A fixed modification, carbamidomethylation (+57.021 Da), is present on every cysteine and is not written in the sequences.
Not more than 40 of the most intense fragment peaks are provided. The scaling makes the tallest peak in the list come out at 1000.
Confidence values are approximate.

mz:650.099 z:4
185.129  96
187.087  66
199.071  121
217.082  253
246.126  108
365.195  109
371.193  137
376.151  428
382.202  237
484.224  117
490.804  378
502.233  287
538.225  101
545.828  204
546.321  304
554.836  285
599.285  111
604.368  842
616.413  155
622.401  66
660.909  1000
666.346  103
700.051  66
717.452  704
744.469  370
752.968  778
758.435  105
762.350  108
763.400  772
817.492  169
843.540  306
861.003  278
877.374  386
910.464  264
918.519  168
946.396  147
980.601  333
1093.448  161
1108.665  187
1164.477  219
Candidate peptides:
1. MPSVSPYDSEALLVQHVQSLLKR (confidence 90%)
2. PMSVSPYDSEALLVQHVQSLLKR (confidence 10%)
These differ by one swap of neighbours.
Modifications: none
Chemical formula: C115H189N31O35S
Intensity explained: 83%
Bond coverage: 14 of 22
Observed mass: 2596.367 Da
Fragment annotation, taking the likeliest candidate:
internal-AL: 185.129
internal-SE-H2O: 199.071
internal-SE: 217.082
internal-VQH: 365.195
internal-PSVS: 371.193
internal-PYD: 376.151
b5-H2O: 484.224
y8++: 490.804
b5: 502.233
y9-H2O++: 545.828
y9-NH3++: 546.321
y9++: 554.836
b6: 599.285
y10++: 604.368
y5: 616.413
y11++: 660.909
y12++: 717.452
y6: 744.469
y13++: 752.968
b7: 762.350
y14++: 817.492
y7: 843.540
y15++: 861.003
b8: 877.374
y16++: 918.519
b9-H2O: 946.396
y8: 980.601
b10: 1093.448
y9: 1108.665
b11: 1164.477

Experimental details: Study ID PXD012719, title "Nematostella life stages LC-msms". The sample material stems from Nematostella vectensis. The peptides result from digestion with trypsin. Precursors were fragmented using HCD; instrument: Q Exactive.